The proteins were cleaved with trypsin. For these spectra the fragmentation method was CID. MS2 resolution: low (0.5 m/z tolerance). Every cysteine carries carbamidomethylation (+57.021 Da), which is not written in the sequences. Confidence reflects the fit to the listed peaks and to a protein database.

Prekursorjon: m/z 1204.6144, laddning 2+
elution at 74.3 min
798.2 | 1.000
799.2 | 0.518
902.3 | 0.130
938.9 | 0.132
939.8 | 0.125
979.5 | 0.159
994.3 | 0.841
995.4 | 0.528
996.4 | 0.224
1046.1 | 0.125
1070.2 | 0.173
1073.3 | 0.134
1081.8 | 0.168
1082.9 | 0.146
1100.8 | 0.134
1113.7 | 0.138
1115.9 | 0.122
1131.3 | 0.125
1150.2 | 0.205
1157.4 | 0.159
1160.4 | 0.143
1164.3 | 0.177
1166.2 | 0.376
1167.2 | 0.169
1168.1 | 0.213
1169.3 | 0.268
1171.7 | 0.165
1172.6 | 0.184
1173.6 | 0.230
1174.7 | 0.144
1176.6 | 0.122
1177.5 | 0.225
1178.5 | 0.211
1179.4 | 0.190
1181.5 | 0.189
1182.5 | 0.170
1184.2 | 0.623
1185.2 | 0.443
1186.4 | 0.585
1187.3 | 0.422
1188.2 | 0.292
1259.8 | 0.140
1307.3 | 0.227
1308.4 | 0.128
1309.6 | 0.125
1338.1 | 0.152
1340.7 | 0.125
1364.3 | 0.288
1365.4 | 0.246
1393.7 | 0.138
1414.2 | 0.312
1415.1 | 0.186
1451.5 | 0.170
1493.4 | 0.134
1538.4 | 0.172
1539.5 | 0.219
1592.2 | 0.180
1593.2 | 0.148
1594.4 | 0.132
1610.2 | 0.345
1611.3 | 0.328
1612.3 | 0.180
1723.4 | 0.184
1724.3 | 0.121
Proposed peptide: GYMVSFGQSSGTPDPVPLSAIAVK (strong)
Molecular formula: C108H170N26O34S; Mass error: +2.0 ppm; Share of listed intensity explained: 37%; Bonds covered: 6 of 23; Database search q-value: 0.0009; Measured neutral mass: 2407.214 Da; Stretches of unproven order: G1-V4, S5-Q8, S10-G11, T12-D14, P15-V16, P17-K24
Peak annotations:
* 798.2 = y8
* 994.3 = y10 +PV
* 1307.3 = y13 +TPD
* 1451.5 = y15 +SG
* 1538.4 = y16 +S
* 979.5 = y20 2+
* 1414.2 = b14
* 1184.2 = b12-H2O
* 1493.4 = b15-H2O
* 1073.3 = a11
* 799.2 = y8 iso1
* 995.4 = y10 iso1
* 1185.2 = b12-H2O iso1
* 1308.4 = y13 iso1
* 1415.1 = b14 iso1